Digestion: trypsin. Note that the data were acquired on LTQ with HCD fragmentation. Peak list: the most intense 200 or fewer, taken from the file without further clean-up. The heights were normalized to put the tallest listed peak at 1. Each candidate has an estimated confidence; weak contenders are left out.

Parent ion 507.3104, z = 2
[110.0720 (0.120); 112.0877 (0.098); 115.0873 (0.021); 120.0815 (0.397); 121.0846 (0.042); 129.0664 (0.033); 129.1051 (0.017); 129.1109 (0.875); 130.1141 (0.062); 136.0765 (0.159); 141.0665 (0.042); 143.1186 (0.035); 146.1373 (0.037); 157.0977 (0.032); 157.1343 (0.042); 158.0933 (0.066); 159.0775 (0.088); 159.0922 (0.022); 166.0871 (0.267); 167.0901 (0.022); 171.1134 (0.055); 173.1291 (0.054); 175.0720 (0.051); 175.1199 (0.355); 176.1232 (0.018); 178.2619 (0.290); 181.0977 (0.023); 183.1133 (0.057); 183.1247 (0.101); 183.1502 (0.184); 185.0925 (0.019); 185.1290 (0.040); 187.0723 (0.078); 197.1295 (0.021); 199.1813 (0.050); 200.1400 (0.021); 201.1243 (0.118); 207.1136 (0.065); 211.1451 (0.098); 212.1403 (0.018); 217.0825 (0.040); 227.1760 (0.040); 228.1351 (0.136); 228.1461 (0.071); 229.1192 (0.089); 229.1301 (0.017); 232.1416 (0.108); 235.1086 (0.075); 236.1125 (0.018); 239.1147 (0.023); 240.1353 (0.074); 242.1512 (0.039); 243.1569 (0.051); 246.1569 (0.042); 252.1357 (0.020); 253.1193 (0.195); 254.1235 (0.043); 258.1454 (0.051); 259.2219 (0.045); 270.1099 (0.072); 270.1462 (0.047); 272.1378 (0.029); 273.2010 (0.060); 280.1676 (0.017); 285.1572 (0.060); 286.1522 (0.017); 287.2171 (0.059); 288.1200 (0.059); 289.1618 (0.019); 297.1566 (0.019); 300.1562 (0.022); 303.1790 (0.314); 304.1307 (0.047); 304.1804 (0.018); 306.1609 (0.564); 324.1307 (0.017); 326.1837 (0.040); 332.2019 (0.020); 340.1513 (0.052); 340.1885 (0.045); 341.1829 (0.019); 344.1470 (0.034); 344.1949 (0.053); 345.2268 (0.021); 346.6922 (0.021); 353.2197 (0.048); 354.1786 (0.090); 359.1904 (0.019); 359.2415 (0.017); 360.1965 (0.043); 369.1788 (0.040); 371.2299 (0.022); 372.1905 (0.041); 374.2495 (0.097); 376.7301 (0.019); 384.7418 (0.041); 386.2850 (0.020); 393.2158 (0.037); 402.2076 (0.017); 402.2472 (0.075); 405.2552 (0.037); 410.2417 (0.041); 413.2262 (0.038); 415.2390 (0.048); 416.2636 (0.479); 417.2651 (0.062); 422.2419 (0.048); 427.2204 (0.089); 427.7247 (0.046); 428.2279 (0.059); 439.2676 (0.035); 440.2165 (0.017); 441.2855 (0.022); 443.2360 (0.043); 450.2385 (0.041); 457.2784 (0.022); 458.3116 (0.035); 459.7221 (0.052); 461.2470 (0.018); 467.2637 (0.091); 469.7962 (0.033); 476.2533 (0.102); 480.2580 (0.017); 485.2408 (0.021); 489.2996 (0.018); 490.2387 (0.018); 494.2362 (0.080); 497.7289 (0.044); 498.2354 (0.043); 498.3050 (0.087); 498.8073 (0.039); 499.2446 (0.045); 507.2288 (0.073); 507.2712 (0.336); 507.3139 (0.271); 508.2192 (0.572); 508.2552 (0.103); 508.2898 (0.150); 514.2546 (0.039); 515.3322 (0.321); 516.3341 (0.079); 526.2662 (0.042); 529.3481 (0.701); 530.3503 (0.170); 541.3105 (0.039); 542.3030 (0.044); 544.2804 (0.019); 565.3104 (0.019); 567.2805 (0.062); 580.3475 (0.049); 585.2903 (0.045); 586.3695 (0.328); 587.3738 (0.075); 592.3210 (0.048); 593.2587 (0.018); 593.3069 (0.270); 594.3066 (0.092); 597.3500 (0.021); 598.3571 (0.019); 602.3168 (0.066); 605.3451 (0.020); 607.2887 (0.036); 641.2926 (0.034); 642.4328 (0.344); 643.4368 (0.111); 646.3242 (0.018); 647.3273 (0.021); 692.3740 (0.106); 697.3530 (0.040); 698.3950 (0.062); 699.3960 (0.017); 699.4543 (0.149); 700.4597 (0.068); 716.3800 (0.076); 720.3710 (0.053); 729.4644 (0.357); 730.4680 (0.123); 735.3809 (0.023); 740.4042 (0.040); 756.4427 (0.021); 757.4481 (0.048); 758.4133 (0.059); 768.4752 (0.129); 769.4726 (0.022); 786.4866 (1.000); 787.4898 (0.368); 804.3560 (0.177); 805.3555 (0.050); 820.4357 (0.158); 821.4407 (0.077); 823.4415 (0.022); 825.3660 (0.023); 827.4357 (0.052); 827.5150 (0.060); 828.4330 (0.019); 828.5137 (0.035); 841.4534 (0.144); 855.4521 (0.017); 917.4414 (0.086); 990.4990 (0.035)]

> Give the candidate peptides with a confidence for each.
GGLGSLLLAGR
How sure: 0.99
Could also be: none in contention

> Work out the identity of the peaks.
112.0877 -> R-NH3 immonium; 158.0933 -> y1-NH3; 175.1199 -> y1; 176.1232 -> y1 13C; 200.1400 -> a3; 228.1351 -> b3; 232.1416 -> y2; 240.1353 -> int. LGS-H2O; 242.1512 -> int. LAG; 258.1454 -> int. LGS; 285.1572 -> b4; 286.1522 -> y3-NH3; 303.1790 -> y3; 304.1804 -> y3 13C; 344.1949 -> a5; 354.1786 -> b5-H2O; 371.2299 -> int. LGSL; 372.1905 -> b5; 384.7418 -> y8-H2O²⁺; 416.2636 -> y4; 417.2651 -> y4 13C; 441.2855 -> y9-H2O²⁺; 467.2637 -> b6-H2O; 469.7962 -> y10-H2O²⁺; 498.3050 -> parent-H2O²⁺; 498.8073 -> parent-H2O²⁺ 13C; 507.3139 -> parent²⁺; 529.3481 -> y5; 530.3503 -> y5 13C; 580.3475 -> b7-H2O; 642.4328 -> y6; 643.4368 -> y6 13C; 729.4644 -> y7; 730.4680 -> y7 13C; 768.4752 -> y8-H2O; 769.4726 -> y8-H2O 13C; 786.4866 -> y8; 787.4898 -> y8 13C

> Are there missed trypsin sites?
No, none.